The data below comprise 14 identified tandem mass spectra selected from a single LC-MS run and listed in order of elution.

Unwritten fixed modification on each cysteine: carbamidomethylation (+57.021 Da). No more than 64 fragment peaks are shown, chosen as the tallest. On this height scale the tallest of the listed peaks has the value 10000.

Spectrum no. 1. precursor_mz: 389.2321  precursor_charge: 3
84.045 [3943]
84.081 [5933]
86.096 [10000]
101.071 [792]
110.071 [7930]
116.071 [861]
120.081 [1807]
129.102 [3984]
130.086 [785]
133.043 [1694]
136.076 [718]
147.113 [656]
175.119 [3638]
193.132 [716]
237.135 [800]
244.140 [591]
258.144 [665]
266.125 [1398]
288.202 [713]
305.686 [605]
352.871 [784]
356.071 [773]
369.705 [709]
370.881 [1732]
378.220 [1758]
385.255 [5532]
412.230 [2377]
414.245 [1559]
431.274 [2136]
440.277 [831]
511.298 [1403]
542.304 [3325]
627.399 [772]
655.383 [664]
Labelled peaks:
mz,ion
147.113,y1 +K
412.230,y3 +HQ
511.298,y4 +V
244.140,b2 +SR
414.245,b4 +LG
542.304,b5 +Q
655.383,b6 +L
129.102,y1-H2O
130.086,y1-NH3
258.144,y2-NH3
237.135,internal VH
266.125,internal HQ
84.045,imm Q-NH3
84.081,imm K-NH3
86.096,imm L/I
101.071,imm Q
110.071,imm H
Possible peptides: {"SRLGQLVHQK": 0.99}
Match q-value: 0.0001 | Protein's organism: Toxoplasma gondii

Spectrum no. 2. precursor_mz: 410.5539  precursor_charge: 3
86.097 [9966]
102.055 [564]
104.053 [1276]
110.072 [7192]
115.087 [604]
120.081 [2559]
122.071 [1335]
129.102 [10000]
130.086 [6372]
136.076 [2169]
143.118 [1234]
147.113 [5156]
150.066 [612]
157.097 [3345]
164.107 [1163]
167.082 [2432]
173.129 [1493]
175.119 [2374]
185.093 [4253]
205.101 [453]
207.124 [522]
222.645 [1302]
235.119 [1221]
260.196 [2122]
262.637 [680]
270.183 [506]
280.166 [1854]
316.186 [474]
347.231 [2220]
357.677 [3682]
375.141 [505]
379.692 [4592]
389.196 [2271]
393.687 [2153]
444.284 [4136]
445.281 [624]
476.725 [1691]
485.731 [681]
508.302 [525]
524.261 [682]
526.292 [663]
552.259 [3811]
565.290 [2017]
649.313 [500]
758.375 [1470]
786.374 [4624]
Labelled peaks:
mz,ion
147.113,y1 +K
260.196,y2 +I
347.231,y3 +S
444.284,y4 +P
222.645,y4^2+
389.196,b3 +TMR
552.259,b4 +Y
649.313,b5 +P
786.374,b6 +H
393.687,b6^2+
485.731,b8^2+ +PS
129.102,y1-H2O
130.086,y1-NH3
476.725,b8-H2O^2+
205.101,a2
758.375,a6
157.097,internal PS-CO
167.082,internal PS-H2O
185.093,internal PS
207.124,internal PH-CO
235.119,internal PH
86.097,imm L/I
104.053,imm M
110.072,imm H
136.076,imm Y
Possible peptides: {"TMRYPHPSIK": 0.99}
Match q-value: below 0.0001 | Protein's organism: Toxoplasma gondii

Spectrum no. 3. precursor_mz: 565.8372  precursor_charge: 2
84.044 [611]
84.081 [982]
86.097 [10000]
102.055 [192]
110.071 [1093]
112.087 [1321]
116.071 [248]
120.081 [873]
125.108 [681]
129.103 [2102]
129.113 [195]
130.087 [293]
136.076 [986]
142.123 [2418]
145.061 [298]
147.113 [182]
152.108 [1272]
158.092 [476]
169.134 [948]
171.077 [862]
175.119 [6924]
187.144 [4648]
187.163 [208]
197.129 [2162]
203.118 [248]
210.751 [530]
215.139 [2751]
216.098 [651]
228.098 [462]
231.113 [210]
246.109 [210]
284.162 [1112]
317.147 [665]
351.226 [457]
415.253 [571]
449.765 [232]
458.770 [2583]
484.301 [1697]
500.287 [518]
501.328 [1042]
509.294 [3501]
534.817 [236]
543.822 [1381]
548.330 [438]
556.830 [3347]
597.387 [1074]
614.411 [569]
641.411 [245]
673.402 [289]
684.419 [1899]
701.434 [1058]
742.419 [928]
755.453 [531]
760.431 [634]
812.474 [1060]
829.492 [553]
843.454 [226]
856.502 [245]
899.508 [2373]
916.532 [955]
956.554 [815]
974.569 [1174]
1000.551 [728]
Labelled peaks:
mz,ion
175.119,y1 +R
501.328,y4 +GLR
614.411,y5 +L
351.226,y6^2+ +S
415.253,y8^2+ +GA
916.532,y9 +S
458.770,y9^2+
509.294,y10^2+ +T
215.139,b2 +LT
956.554,b10
158.092,y1-NH3
484.301,y4-NH3
597.387,y5-NH3
684.419,y6-NH3
755.453,y7-NH3
812.474,y8-NH3
899.508,y9-NH3
449.765,y9-H2O^2+
1000.551,y10-NH3
500.287,y10-H2O^2+
197.129,b2-H2O
284.162,b3-H2O
187.144,a2
556.830,prec-H2O^2+
145.061,internal SG
216.098,internal SGA
228.098,internal TSG-H2O
246.109,internal TSG
317.147,internal TSGA
86.097,imm L/I
112.087,imm R-NH3
129.113,imm R
Possible peptides: {"LTSGASLGLRR": 0.99}
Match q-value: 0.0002

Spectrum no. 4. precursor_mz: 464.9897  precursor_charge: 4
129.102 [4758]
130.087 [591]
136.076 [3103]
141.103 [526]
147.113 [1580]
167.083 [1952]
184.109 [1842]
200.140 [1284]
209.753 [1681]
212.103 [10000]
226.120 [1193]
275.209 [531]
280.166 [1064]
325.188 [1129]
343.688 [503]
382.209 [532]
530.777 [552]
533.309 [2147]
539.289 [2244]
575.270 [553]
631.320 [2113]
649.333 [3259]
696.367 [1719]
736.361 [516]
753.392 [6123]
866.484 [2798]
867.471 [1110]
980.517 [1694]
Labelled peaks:
mz,ion
147.113,y1 +K
275.209,y2 +K
533.309,y5 +GSN
696.367,y6 +Y
753.392,y7 +G
866.484,y8 +I
980.517,y9 +N
539.289,y10^2+ +P
649.333,b6
129.102,y1-H2O
130.087,y1-NH3
736.361,y7-NH3
530.777,y10-NH3^2+
631.320,b6-H2O
184.109,internal PN-CO
212.103,internal PN
325.188,internal PNI
382.209,internal PNIG
136.076,imm Y
Possible peptides: {"FKGTNTMPNIGYGSNKK": 0.99}
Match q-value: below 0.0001 | Protein's organism: Toxoplasma gondii

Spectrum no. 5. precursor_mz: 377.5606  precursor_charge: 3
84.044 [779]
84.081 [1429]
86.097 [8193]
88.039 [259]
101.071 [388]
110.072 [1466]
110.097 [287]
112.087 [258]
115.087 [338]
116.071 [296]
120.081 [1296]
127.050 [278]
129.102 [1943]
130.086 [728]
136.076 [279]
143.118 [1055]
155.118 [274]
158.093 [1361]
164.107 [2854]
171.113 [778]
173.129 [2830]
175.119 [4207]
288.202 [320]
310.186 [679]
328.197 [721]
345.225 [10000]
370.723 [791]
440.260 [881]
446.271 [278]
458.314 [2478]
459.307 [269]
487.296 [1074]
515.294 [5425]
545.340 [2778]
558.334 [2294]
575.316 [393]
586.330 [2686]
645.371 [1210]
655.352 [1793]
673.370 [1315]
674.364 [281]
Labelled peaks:
mz,ion
175.119,y1 +R
288.202,y2 +L
345.225,y3 +G
458.314,y4 +L
545.340,y5 +S
515.294,b5
586.330,b6 +A
673.370,b7 +S
158.093,y1-NH3
328.197,y3-NH3
440.260,b4-H2O
655.352,b7-H2O
487.296,a5
558.334,a6
645.371,a7
143.118,internal LG-CO
171.113,internal LG
86.097,imm L/I
112.087,imm R-NH3
Possible peptides: {"RLTSGASLGLR": 0.99}
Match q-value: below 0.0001

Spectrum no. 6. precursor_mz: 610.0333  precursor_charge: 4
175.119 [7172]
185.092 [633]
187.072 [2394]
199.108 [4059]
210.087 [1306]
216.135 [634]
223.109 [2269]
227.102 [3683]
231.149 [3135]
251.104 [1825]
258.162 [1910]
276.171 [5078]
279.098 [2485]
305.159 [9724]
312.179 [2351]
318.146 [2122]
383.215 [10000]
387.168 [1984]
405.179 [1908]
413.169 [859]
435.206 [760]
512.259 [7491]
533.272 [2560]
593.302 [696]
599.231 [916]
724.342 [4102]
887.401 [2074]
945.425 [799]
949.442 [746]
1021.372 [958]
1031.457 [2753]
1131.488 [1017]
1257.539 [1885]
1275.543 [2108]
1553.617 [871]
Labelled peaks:
mz,ion
175.119,y1 +R
312.179,y2 +H
383.215,y3 +A
512.259,y4 +E
305.159,y5^2+ +P
724.342,y6 +D
887.401,y7 +Y
1031.457,y9 +GS
276.171,b2 +KF
258.162,b2-H2O
187.072,internal EG
199.108,internal PE-CO
216.135,internal SK
223.109,internal YS-CO
227.102,internal PE
251.104,internal YS
279.098,internal YD
318.146,internal PGY
405.179,internal PGYS
413.169,internal PEGE
533.272,internal PGYSK
599.231,internal PEGEGE
Possible peptides: {"KFPGYSKPEGEGEGSYDPEAHR": 0.90}
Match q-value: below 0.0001 | Protein's organism: Toxoplasma gondii

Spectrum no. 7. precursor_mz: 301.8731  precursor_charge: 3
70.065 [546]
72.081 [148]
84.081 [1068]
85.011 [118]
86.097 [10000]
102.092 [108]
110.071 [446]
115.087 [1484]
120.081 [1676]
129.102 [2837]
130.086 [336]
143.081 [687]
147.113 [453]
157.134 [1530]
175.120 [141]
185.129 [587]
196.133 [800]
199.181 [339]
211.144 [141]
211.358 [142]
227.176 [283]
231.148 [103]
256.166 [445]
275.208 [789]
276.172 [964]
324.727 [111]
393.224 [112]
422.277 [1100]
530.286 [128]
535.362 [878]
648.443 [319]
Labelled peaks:
mz,ion
147.113,y1 +K
275.208,y2 +K
422.277,y3 +F
535.362,y4 +L
648.443,y5 +L
324.727,y5^2+
185.129,b2 +LA
256.166,b3 +A
129.102,y1-H2O
130.086,y1-NH3
157.134,a2
115.087,internal AA-CO
143.081,internal AA
199.181,internal LL-CO
227.176,internal LL
276.172,internal FK
84.081,imm K-NH3
86.097,imm L/I
120.081,imm F
Possible peptides: {"LAALLFKK": 0.99}
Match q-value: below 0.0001 | Protein's organism: Toxoplasma gondii

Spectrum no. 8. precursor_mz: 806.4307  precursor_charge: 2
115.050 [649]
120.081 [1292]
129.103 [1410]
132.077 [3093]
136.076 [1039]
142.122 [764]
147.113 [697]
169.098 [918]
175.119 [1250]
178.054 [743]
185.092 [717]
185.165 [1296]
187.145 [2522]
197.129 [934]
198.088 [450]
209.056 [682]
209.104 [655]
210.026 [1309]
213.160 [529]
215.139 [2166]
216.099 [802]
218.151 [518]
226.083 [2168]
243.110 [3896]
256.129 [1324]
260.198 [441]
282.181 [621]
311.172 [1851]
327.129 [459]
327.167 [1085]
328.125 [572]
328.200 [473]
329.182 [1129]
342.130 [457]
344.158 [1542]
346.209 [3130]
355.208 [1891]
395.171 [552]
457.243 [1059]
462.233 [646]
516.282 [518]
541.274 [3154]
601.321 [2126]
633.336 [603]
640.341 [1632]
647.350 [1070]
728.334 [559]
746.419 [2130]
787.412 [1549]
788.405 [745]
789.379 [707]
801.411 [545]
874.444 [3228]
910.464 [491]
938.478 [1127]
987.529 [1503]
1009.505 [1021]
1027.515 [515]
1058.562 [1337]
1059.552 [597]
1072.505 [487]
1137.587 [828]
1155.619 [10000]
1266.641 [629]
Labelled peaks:
mz,ion
147.113,y1 +K
218.151,y2 +A
355.208,y3 +H
541.274,y5 +GE
640.341,y6 +V
787.412,y7 +F
874.444,y8 +S
987.529,y9 +L
1058.562,y10 +A
1155.619,y11 +P
215.139,b2 +LT
329.182,b3 +N
457.243,b4 +Q
129.103,y1-H2O
1266.641,y12-NH3
633.336,y12-H2O^2+
197.129,b2-H2O
311.172,b3-H2O
187.145,a2
169.098,internal PA
198.088,internal TN-H2O
209.104,internal HA
216.099,internal TN
243.110,internal NQ
282.181,internal PAL
344.158,internal TNQ
395.171,internal GEHA
516.282,internal PALSF
120.081,imm F
Possible peptides: {"LTNQPALSFVGEHAK": 0.99}
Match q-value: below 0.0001

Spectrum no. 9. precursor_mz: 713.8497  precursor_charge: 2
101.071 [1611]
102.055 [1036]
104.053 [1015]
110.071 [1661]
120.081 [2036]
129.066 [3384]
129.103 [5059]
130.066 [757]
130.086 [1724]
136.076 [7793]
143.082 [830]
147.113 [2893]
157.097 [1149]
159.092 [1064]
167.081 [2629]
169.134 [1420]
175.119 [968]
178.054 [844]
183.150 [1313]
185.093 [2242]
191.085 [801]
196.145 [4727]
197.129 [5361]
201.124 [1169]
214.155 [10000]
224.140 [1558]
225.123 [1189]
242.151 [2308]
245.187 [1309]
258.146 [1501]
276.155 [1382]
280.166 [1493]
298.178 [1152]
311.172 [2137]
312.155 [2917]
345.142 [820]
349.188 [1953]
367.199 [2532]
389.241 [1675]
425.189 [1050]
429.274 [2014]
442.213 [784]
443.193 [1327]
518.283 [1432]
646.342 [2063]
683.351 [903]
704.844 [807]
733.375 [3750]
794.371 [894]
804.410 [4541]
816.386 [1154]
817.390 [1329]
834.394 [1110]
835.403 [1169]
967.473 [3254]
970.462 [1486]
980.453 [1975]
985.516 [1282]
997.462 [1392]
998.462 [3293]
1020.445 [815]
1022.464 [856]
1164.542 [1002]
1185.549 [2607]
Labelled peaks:
mz,ion
147.113,y1 +K
276.155,y2 +E
389.241,y3 +L
518.283,y4 +E
646.342,y6 +GA
733.375,y7 +S
804.410,y8 +A
967.473,y9 +Y
1185.549,y11 +SM
242.151,b2 +QI
129.103,y1-H2O
130.086,y1-NH3
258.146,y2-H2O
224.140,b2-H2O
225.123,b2-NH3
311.172,b3-H2O
312.155,b3-NH3
442.213,b4-H2O
443.193,b4-NH3
1020.445,b10-H2O
101.071,a1
214.155,a2
704.844,prec-H2O^2+
129.066,internal GA
201.124,internal IS
345.142,internal SGAE
102.055,imm E
104.053,imm M
136.076,imm Y
Possible peptides: {"QISMYASGAELEK": 0.99}
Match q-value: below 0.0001 | Protein's organism: Toxoplasma gondii

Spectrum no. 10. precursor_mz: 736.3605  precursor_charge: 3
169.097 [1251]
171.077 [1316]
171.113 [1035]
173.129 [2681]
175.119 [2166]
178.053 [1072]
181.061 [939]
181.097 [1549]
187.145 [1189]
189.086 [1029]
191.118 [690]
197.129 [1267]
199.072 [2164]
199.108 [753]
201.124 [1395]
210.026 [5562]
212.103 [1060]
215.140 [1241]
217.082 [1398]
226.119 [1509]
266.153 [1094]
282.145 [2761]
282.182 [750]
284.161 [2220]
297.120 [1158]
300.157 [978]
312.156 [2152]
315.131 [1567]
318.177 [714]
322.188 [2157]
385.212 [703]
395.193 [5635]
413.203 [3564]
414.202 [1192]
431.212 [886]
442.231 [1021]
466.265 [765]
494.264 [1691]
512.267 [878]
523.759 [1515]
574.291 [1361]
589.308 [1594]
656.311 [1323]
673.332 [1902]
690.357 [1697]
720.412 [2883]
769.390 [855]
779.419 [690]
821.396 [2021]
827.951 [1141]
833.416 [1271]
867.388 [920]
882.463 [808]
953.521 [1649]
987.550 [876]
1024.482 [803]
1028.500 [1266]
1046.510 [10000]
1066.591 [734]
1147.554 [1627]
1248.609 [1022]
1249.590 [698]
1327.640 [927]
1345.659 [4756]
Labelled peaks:
mz,ion
589.308,y5
690.357,y6 +T
821.396,y7 +M
1046.510,y9 +PQ
523.759,y9^2+
1147.554,y10 +T
1248.609,y11 +T
1345.659,y12 +P
673.332,y12^2+
217.082,b2 +ES
431.212,b4 +LT
1028.500,y9-H2O
1327.640,y12-H2O
199.072,b2-H2O
312.156,b3-H2O
413.203,b4-H2O
512.267,b5-H2O
189.086,a2
282.145,internal TPT-H2O
300.157,internal TPT
656.311,internal PTTPQM
Possible peptides: {"ESLTVGSSTPTTPQMTFGTHK": 0.99}
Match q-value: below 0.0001 | Protein's organism: Toxoplasma gondii

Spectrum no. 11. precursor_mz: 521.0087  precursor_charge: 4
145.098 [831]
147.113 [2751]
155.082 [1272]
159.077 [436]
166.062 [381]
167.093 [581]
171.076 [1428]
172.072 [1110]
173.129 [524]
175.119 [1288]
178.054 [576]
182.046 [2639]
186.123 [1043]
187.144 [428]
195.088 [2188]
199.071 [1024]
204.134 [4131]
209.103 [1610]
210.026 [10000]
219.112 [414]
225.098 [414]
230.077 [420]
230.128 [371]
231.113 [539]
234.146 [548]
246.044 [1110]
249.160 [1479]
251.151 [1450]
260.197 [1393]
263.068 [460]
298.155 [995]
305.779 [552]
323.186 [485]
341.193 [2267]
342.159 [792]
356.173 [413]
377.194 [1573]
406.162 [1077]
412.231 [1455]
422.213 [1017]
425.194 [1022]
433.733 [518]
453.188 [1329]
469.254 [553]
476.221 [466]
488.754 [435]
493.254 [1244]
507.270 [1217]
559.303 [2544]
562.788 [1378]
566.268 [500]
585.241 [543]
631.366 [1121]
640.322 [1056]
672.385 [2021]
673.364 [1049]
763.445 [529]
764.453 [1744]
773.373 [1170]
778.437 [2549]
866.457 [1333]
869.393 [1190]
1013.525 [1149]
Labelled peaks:
mz,ion
147.113,y1 +K
204.134,y2 +G
341.193,y3 +H
412.231,y4 +A
559.303,y5 +F
672.385,y6 +L
866.457,y8 +GH
433.733,y8^2+
1013.525,y9 +F
507.270,y9^2+
172.072,b2 +GN
422.213,b4 +IH
493.254,b5 +A
640.322,b6 +F
869.393,b8 +ND
186.123,y2-H2O
323.186,y3-H2O
562.788,y10-NH3^2+
476.221,b5-NH3
342.159,internal FGH
356.173,internal HAF
469.254,internal IHAF
Possible peptides: {"GNIHAFNDAQFGHLFAHGK": 0.99}
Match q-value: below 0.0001 | Protein's organism: Toxoplasma gondii

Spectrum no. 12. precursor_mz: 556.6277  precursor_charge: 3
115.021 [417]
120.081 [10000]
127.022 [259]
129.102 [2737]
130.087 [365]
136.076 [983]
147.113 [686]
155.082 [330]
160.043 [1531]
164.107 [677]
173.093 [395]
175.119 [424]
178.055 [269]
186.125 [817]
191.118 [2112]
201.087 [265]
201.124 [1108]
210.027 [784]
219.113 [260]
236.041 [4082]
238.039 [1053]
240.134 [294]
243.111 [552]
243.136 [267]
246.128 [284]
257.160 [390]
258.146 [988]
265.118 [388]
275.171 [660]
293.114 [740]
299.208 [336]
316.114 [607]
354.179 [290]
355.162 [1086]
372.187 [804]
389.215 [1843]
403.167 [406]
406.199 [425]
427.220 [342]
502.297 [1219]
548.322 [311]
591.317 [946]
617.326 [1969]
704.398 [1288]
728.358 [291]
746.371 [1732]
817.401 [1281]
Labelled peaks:
mz,ion
147.113,y1 +K
275.171,y2 +Q
389.215,y3 +N
502.297,y4 +I
617.326,y5 +D
746.371,y6 +E
817.401,y7 +A
186.125,b2 +GK
591.317,b5 +EYL
704.398,b6 +L
129.102,y1-H2O
130.087,y1-NH3
257.160,y2-H2O
258.146,y2-NH3
372.187,y3-NH3
243.136,y4-NH3^2+
728.358,y6-H2O
173.093,internal AE-CO
191.118,internal FA-CO
201.087,internal AE
219.113,internal FA
243.111,internal NQ
265.118,internal EY-CO
293.114,internal EY
316.114,internal AED
406.199,internal EYL
120.081,imm F
136.076,imm Y
Possible peptides: {"GKEYLLFAEDINQK": 0.99}
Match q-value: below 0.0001

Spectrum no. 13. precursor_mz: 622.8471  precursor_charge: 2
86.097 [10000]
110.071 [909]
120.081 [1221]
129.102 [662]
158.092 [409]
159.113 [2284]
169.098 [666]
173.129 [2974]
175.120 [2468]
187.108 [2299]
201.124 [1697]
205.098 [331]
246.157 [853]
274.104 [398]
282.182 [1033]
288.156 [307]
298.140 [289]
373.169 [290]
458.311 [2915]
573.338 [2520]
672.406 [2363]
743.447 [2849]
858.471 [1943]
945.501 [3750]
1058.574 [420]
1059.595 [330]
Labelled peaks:
mz,ion
175.120,y1 +R
246.157,y2 +A
458.311,y4 +LV
573.338,y5 +D
672.406,y6 +V
743.447,y7 +A
858.471,y8 +D
945.501,y9 +S
187.108,b2 +VS
158.092,y1-NH3
169.098,b2-H2O
282.182,b3-H2O
159.113,a2
173.129,internal SL-CO
201.124,internal SL
274.104,internal SDA
288.156,internal SLS
86.097,imm L/I
Possible peptides: {"VSLSDAVDLVAR": 0.99}
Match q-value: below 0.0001 | Protein's organism: Toxoplasma gondii

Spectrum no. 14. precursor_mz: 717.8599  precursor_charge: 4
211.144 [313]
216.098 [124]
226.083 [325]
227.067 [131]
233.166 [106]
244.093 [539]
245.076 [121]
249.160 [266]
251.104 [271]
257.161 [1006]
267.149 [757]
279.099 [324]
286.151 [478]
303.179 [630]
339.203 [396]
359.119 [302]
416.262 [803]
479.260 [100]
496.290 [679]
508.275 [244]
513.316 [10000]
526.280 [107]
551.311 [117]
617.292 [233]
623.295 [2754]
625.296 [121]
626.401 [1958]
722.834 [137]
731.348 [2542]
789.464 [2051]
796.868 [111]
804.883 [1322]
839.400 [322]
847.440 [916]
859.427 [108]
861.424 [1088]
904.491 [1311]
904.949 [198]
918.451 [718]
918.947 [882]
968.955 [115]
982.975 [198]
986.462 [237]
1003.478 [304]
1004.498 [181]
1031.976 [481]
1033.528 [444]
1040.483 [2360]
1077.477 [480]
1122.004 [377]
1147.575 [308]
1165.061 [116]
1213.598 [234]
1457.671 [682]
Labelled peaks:
mz,ion
303.179,y2 +QR
416.262,y3 +I
513.316,y4 +P
257.161,y4^2+
626.401,y5 +L
789.464,y6 +Y
904.491,y7 +D
1033.528,y8 +E
1147.575,y9 +N
623.295,b5
1077.477,b10
617.292,b11^2+ +R
731.348,b13^2+ +ID
804.883,b14^2+ +F
861.424,b15^2+ +I
918.451,b16^2+ +N
982.975,b17^2+ +E
1040.483,b18^2+ +D
1122.004,b19^2+ +Y
286.151,y2-NH3
496.290,y4-NH3
722.834,b13-NH3^2+
1031.976,b18-NH3^2+
267.149,a2
211.144,internal LP
216.098,internal NE-CO
226.083,internal NE-H2O
227.067,internal ED-H2O
244.093,internal NE
245.076,internal ED
251.104,internal DY-CO
279.099,internal DY
339.203,internal PIQ
359.119,internal NED
918.947,b16^2+ isotope
Possible peptides: {"FFGRDPNAGDRIDFINEDYLPIQR": 0.99}
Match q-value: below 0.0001

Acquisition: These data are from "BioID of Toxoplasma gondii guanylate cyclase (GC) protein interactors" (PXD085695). The sample originates from Toxoplasma gondii RH. Cleavage enzyme: trypsin. Acquisition was done on Q Exactive.